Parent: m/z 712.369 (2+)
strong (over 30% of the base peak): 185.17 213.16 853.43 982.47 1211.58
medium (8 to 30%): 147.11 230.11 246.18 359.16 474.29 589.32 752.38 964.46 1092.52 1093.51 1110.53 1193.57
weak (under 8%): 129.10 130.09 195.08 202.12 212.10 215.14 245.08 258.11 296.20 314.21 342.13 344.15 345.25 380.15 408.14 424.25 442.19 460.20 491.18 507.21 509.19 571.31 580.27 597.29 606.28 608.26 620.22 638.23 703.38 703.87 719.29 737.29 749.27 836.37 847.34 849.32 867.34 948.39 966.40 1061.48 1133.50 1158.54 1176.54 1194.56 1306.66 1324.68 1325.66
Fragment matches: y1 (147.11); y2 (246.18); y3 (345.25); y4 (474.29); y5 (589.32); y6 (752.38); y7 (853.43); y8 (982.47); y9 (1110.53); y10 (1211.58); b2 (213.16); b3 (314.21); b5 (571.31); y1-H2O (129.10); y1-NH3 (130.09); y8-H2O (964.46); y9-H2O (1092.52); y9-NH3 (1093.51); y10-H2O (1193.57); y10-NH3 (1194.56); y10-H2O++ (597.29); y11-H2O (1306.66); b3-H2O (296.20); b4-H2O (424.25); b9-H2O (1061.48); a2 (185.17); internal-TQ-CO (202.12); internal-TQ-H2O (212.10); internal-IT (215.14); internal-TQ (230.11); internal-DE (245.08); internal-QE (258.11); internal-DEV (344.15); internal-TQE (359.16); internal-TYD (380.15); internal-YDE (408.14); internal-TQET (460.20); internal-YDEV (507.21); internal-ETYD (509.19)
Possible identities:
1) VITQETYDEVVK (prob. 99%)
Calculated monoisotopic mass: 1422.7242 Da | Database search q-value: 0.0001 | Measured neutral mass: 1422.723 Da

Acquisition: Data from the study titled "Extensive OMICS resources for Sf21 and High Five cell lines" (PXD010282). The study covers Spodoptera frugiperda and Trichoplusia ni. Sample conditions: strain: High Five; material: cells; extract: tryptic peptides, high pH reversed-phase prefractionated; method: MaxQuant Andromeda peak list, HCD FTMS. Digested with trypsin. Fragments with a clear isotope pattern were recalculated as singly charged ions.